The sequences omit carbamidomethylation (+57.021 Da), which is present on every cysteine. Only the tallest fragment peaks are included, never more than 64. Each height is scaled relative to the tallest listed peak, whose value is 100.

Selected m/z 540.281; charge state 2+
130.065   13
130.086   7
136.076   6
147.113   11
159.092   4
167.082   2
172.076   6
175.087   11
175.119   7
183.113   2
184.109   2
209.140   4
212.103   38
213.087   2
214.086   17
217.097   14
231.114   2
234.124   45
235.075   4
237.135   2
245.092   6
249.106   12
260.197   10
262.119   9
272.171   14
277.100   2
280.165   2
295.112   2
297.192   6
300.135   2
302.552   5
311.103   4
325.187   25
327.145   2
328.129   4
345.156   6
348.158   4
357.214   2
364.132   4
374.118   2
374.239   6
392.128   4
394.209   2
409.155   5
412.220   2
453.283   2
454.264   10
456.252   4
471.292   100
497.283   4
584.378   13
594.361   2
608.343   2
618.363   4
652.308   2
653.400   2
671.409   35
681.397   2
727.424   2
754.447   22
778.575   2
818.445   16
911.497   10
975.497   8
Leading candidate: NFM(ox)SLPNIK
Conf.: 0.99
Alternative assignments: n/a
Theoretical neutral mass: 1078.5481 Da; Cleavages seen: 7 of 8; From protein: Ribulose bisphosphate carboxylase/oxygenase activase, chloroplastic (KK1_045173, A0A151QUI2); Position in protein: 140-148; Species: Cajanus cajan; Observed mass: 1078.547 Da
Ion assignments: y4 = 471.292, a2 = 234.124, int. PN = 212.103, y6 = 671.409, int. LPN = 325.187, y7-CH4SO = 754.447, y7 = 818.445, y5 = 584.378, y1 = 147.113, y2 = 260.197, y4-NH3 = 454.264, b2 = 262.119, y1-NH3 = 130.086, b2-NH3 = 245.092, b3-CH4SO = 345.156, y3 = 374.239, b3 = 409.155, int. M(ox)SL = 348.158, int. M(ox)S = 235.075, b3-NH3 = 392.128, int. SLPN = 412.220, int. FM(ox) = 295.112, y4-H2O = 453.283, y3-NH3 = 357.214, int. PN-CO = 184.109, y6-H2O = 653.400

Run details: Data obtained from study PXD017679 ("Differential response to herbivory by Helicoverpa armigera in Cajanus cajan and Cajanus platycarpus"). organism=Cajanus cajan. Sample conditions: material: leaf. Proteolysis: trypsin. The instrument used was Q Exactive HF.